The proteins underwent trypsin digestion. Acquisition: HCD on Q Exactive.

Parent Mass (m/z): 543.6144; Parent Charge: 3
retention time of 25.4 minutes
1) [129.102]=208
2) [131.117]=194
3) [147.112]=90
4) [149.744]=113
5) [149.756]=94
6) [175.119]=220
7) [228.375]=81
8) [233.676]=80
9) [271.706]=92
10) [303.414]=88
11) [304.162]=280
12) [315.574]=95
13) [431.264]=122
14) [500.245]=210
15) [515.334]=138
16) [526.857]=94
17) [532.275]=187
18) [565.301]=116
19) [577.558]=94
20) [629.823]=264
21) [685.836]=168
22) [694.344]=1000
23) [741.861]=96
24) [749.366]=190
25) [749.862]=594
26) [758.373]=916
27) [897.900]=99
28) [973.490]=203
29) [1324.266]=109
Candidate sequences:
* IQEERPSKEVEER (confidence 99%)
Chemical formula: C67H113N21O26; Precursor mass error: +2.9 ppm; Share of listed intensity explained: 66%; Bonds covered: 8 of 12; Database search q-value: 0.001; Stretches of unproven order: P6-E9, V10-E11
Annotation: [(694.344, "y11++"), (758.373, "y12++"), (749.862, "y12-NH3++"), (304.162, "y2"), (629.823, "y10++"), (175.119, "y1"), (973.490, "y8"), (749.366, "y12-H2O++"), (532.275, "y4"), (685.836, "y11-NH3++"), (565.301, "y9++")]